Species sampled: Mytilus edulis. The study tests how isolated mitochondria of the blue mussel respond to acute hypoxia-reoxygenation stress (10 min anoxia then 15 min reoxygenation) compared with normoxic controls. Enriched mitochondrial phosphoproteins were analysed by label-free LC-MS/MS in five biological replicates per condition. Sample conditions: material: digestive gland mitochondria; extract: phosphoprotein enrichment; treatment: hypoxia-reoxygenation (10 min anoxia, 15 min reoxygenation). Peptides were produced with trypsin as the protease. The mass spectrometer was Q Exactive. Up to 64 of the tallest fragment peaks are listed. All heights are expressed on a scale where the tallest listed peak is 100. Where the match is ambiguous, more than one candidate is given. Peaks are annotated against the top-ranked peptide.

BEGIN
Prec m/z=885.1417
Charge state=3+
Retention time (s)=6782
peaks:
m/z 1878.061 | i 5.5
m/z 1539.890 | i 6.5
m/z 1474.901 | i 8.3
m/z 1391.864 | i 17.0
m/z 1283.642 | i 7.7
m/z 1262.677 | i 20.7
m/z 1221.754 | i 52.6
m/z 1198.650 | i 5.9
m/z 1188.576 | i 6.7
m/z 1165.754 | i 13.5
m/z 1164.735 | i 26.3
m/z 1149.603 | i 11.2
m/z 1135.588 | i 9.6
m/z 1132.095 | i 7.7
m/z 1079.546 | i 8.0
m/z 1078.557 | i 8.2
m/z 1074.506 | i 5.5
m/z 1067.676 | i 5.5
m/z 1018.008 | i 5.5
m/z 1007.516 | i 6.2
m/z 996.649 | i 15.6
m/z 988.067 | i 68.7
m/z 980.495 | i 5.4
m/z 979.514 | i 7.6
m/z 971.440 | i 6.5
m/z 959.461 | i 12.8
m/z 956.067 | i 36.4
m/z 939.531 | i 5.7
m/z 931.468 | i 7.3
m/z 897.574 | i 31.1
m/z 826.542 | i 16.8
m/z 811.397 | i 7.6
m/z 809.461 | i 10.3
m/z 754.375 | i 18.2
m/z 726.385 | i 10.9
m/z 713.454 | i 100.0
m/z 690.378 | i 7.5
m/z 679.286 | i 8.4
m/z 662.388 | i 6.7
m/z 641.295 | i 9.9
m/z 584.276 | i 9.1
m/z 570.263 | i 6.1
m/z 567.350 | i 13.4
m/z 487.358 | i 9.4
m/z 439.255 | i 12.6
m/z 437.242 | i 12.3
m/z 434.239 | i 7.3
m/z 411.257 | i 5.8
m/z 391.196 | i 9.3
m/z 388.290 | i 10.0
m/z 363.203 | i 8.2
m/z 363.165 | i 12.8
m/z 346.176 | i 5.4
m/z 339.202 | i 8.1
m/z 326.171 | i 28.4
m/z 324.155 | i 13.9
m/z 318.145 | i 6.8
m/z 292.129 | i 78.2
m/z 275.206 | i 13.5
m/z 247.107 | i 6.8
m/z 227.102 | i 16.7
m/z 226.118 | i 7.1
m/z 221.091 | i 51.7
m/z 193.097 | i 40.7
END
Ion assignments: y6 713.45, b3 292.13, y19++ 988.07, y12 1221.75, b2 221.09, a2 193.10, y19-CH4SO++ 956.07, y8 897.57, int PEV 326.17, y11 1164.74, y14 1391.86, y7 826.54, int PE 227.10, y9 996.65, int PPE 324.16, y2 275.21, int PEVLK 567.35, int IPEV 439.26, y3 388.29, int PPELM[+15.9949]G 641.30, y4 487.36, b4 391.20, int PPELM[+15.9949] 584.28, b7 679.29, y15-CH4SO 1474.90, a4 363.20, int IGPA 339.20, int GPA 226.12, int LM[+15.9949]G 318.15, y18++ 939.53, y18 1878.06, y10 1067.68
Ranking:
1. GYAVAGC[+57.0215]PPELM[+15.9949]GIGPAVAIPEVLKK (confident)
Modified residues: carbamidomethylation on C7 and oxidation on M12
Calculated mass: 2652.4019 Da
Mass error: +0.5 ppm
Cleavages seen: 16 of 25
Measured neutral mass: 2652.403 Da
Order taken from the database: G1-Y2, A5-C7, P9-M12, G13-I14, P21-E22